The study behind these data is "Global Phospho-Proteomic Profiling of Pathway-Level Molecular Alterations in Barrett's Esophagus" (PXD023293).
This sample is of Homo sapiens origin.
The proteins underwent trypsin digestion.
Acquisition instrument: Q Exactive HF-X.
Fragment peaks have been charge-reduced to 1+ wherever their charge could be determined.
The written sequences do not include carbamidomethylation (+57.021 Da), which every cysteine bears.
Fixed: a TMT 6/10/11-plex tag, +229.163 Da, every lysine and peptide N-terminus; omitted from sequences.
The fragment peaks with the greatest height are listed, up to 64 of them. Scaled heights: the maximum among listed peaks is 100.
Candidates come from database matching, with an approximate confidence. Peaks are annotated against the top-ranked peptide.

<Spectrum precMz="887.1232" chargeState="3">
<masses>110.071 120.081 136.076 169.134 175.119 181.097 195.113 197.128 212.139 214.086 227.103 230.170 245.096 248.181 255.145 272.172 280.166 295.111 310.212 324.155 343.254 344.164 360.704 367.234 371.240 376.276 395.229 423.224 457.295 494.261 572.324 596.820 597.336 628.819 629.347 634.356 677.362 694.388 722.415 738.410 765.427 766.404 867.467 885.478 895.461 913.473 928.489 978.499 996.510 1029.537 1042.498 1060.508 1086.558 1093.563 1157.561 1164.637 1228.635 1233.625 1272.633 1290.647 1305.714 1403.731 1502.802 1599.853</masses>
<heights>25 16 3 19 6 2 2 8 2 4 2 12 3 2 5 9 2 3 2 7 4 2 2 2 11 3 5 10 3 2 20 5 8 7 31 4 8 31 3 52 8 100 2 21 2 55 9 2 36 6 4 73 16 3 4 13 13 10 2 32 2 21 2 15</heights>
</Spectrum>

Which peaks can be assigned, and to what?
175.119 [y1 +R] | 272.172 [y2 +P] | 371.240 [y3 +V] | 597.336 [y5 +PE] | 694.388 [y6 +P] | 765.427 [y7 +A] | 928.489 [y8 +Y] | 1029.537 [y9 +T] | 1086.558 [y10 +G] | 1233.625 [y11 +F] | 1290.647 [y12 +G] | 1403.731 [y13 +L] | 1502.802 [y14 +V] | 1599.853 [y15 +P] | 343.254 [b1 +L] | 457.295 [b2 +N] | 572.324 [b3 +D] | 629.347 [b4 +G] | 766.404 [b5 +H] | 913.473 [b6 +F] | 1060.508 [b7 +M[Oxidation]] | 1157.561 [b8 +P] | 628.819 [b9^2 +V] | 255.145 [y2-NH3] | 677.362 [y6-NH3] | 1272.633 [y12-H2O] | 895.461 [b6-H2O] | 996.510 [b7-CH4SO] | 1042.498 [b7-H2O] | 1093.563 [b8-CH4SO] | 1305.714 [b10-CH4SO] | 738.410 [a5] | 885.478 [a6] | 169.134 [internal PV-CO] | 195.113 [internal PP] | 197.128 [internal PV] | 227.103 [internal PE] | 245.096 [internal M[Oxidation]P] | 295.111 [internal FM[Oxidation]] | 310.212 [internal PVL] | 324.155 [internal PPE] | 344.164 [internal M[Oxidation]PV] | 367.234 [internal PVLG] | 423.224 [internal PPEV] | 110.071 [H immonium] | 120.081 [F immonium] | 136.076 [Y immonium] | 230.170 [whole tag]

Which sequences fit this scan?
LNDGHFM[Oxidation]PVLGFGTYAPPEVPR - confident, 99%

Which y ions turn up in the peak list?
y1, y2, y3, y5, y6, y7, y8, y9, y10, y11, y12, y13, y14 and y15.

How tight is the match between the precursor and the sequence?
The calculated m/z is 887.1229, so the error is +0.4 ppm.